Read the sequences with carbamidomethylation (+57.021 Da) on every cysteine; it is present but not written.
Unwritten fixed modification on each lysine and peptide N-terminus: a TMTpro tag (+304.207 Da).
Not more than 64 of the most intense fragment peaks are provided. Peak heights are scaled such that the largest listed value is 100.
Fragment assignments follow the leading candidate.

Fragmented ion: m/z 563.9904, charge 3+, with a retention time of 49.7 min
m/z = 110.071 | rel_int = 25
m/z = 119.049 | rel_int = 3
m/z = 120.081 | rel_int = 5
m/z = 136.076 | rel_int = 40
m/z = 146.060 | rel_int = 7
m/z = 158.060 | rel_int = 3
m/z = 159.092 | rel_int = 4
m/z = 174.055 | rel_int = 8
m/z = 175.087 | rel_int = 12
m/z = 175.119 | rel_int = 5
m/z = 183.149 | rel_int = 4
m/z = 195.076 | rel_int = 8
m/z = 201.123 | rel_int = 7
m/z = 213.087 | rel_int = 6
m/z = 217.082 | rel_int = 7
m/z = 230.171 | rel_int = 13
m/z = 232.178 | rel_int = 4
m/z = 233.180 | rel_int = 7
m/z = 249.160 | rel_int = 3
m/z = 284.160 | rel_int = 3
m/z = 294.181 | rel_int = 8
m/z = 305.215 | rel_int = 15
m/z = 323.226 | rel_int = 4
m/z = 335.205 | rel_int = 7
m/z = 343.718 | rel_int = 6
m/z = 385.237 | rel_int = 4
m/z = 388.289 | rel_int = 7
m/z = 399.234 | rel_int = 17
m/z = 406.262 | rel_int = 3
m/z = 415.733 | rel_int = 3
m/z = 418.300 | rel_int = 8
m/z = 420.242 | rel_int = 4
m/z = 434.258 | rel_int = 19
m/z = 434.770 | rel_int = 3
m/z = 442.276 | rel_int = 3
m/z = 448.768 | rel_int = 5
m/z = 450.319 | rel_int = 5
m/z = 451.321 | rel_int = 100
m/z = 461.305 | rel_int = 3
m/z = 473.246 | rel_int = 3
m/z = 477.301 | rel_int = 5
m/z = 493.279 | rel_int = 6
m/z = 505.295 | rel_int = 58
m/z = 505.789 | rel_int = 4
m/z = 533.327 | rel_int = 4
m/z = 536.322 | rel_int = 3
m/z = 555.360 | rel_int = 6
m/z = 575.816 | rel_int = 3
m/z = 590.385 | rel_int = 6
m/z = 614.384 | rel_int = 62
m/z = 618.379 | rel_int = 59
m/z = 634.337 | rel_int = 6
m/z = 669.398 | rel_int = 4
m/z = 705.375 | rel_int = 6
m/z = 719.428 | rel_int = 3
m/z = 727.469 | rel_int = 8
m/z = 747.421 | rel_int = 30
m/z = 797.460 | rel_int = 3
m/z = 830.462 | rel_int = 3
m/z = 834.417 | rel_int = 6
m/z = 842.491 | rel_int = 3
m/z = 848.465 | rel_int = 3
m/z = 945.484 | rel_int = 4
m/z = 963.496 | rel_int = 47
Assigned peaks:
136.076 → imm. Y
217.082 → int(TD)
305.215 → intact tag
406.262 → a(1)
434.258 → b(1)
451.321 → y(1)
477.301 → a(2)
505.295 → b(2)
590.385 → a(3)
614.384 → y(2)
618.379 → b(3)
719.428 → a(4)
727.469 → y(3)
747.421 → b(4)
830.462 → b(5)-H2O
842.491 → y(4)
848.465 → b(5)
945.484 → b(6)-H2O
963.496 → b(6)
Ranked matches:
- EALETDLYK [0.99]
Modifications: only the fixed ones
Molecular formula: C64[13C]14H126N12[15N]4O24
Calculated mass: 1688.9482 Da
Mass error: +0.7 ppm
Share of listed intensity explained: 64%
Cleavages seen: 8 of 8
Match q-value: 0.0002
Source protein: DNA repair protein XRCC4 (XRCC4, Q13426)
Organism: Homo sapiens
Precursor neutral mass: 1688.949 Da

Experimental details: Material from Homo sapiens was analysed. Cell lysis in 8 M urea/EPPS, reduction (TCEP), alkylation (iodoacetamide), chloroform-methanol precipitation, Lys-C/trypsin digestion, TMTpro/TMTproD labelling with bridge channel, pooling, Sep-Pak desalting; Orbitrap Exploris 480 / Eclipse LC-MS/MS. The protein sample was treated with trypsin for digestion. These are HCD spectra.